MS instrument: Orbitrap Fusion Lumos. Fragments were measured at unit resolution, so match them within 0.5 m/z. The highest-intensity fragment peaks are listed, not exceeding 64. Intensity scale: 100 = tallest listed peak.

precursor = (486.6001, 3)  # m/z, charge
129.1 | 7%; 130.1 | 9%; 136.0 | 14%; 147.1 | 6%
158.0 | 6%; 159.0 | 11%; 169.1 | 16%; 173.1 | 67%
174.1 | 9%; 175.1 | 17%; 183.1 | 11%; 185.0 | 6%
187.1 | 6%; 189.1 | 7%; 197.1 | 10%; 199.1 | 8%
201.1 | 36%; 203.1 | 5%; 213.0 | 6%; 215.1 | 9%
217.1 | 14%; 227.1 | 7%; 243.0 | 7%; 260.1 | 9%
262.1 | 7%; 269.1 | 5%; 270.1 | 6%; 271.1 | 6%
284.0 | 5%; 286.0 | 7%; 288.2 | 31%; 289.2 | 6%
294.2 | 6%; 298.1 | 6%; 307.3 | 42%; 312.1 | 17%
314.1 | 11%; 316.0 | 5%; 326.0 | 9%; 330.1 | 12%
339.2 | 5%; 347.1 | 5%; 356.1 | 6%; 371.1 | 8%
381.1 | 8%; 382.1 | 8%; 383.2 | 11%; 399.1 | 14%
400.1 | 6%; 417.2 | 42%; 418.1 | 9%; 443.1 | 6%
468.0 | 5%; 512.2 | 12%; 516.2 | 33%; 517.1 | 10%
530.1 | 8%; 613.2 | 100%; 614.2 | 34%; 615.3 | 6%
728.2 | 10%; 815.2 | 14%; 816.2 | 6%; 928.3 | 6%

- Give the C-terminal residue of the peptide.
  That is lysine (K).

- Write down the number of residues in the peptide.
  Peptide length = 12 residues.

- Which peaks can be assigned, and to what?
  y1 +K(ac) at 189.1 | b2 +EA at 201.1 | b4 +ES at 417.2 | b7 +LER at 815.2 | y3-H2O at 383.2 | b2-H2O at 183.1 | b3-H2O at 312.1 | a2 at 173.1 | b3 or b6^2 at 330.1 | b4-H2O or b7-H2O^2 at 399.1 | b4 13C at 418.1 | b7 13C at 816.2

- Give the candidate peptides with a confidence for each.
  EAESLERLEVLK(ac), probability 99%